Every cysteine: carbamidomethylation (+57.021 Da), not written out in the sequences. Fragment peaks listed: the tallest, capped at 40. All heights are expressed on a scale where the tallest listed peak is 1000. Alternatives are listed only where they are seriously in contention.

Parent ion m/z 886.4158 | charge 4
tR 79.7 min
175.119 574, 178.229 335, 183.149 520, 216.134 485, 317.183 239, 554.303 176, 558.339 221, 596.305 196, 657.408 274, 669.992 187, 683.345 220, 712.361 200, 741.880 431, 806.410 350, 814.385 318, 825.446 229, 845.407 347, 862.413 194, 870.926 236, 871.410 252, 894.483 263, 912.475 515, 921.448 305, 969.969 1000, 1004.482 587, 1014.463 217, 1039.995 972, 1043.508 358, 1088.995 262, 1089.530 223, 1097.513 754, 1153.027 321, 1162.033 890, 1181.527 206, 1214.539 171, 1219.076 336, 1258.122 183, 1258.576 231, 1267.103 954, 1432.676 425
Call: SKTPPSNLSPIEDAS(ph)PTEELRQAAEMEELHR
Posterior probability: 99%
Other contenders: none found
Modifications: phosphorylation on S15; Elemental formula: C145H237N42O57PS; Explained intensity: 70%; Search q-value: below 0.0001; Protein match: Protein bassoon (Bsn, O88737); Position in protein: 1100-1130
Fragment ions: 175.119 -> y1, 216.134 -> b2, 317.183 -> b3, 554.303 -> y4, 596.305 -> PPSNLS internal, 683.345 -> y5, 712.361 -> b7, 741.880 -> y12++, 806.410 -> y13++, 814.385 -> y6, 825.446 -> b8, 862.413 -> y14-NH3++, 870.926 -> y14++, 912.475 -> b9, 921.448 -> y15++, 969.969 -> y16++, 1004.482 -> y17-H3PO4++, 1014.463 -> y8, 1039.995 -> y18-H3PO4++, 1088.995 -> y18++, 1097.513 -> y19-H3PO4++, 1162.033 -> y20-H3PO4++, 1258.576 -> y21-H2O++, 1267.103 -> y22-H3PO4++

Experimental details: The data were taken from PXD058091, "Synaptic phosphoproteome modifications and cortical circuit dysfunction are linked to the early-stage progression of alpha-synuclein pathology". The biological material was derived from Mus musculus. Sample conditions: strain: C57; material: sensorimotor cortex homogenate; treatment: monomeric alpha-synuclein (control); time: 3 months post-injection; extract: phosphopeptide enrichment (PolyMAC). Protease: trypsin. Acquired on Orbitrap Fusion Lumos with HCD.